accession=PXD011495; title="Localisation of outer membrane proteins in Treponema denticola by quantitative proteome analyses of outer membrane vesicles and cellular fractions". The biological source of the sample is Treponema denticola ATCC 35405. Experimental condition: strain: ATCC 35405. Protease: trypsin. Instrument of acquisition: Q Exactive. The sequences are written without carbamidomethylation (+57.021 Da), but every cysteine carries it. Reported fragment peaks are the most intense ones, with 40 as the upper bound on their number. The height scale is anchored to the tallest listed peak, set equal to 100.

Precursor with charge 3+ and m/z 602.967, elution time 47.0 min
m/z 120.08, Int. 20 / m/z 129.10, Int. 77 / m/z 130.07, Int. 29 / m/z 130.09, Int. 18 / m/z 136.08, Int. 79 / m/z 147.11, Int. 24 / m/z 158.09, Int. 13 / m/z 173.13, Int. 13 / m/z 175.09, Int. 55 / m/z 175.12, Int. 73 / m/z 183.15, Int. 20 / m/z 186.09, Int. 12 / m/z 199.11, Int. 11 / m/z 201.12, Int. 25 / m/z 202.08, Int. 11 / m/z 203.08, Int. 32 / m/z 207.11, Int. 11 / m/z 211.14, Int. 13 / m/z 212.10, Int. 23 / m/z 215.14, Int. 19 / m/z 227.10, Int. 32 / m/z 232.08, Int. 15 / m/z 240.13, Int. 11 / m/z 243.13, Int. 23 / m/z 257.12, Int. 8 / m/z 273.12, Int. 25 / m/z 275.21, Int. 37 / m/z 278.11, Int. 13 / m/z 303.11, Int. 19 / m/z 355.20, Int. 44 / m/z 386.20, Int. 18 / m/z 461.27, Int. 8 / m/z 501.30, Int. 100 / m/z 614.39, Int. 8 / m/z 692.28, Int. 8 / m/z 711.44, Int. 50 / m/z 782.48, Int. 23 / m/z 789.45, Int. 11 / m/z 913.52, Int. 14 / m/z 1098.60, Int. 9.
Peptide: MAYNSAANAMAPLPEKK
How sure: 99%
Modifications: none
Chemical formula: C78H127N21O24S2
Calculated mass: 1805.8804 Da
Cleavages seen: 9 of 16
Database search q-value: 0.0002
Source protein: Lipoprotein, putative (TDE_1021, Q73NY0)
Stretches of unproven order: M1-A2, Y3-A7, N8-A9, P14-E15
Ions assigned:
mz,ion
129.10,y(1)-H2O
130.09,y(1)-NH3
136.08,Y immonium
147.11,y(1)
158.09,internal AN-CO
175.09,a(2)
183.15,internal PL-CO
186.09,internal AN
199.11,internal PE-CO
202.08,internal NS
203.08,b(2)
211.14,internal PL
227.10,internal PE
257.12,internal AAN
273.12,internal NSA
275.21,y(2)
278.11,internal YN
355.20,internal PEK
501.30,y(4)
614.39,y(5)
711.44,y(6)
782.48,y(7)
913.52,y(8)
1098.60,y(10)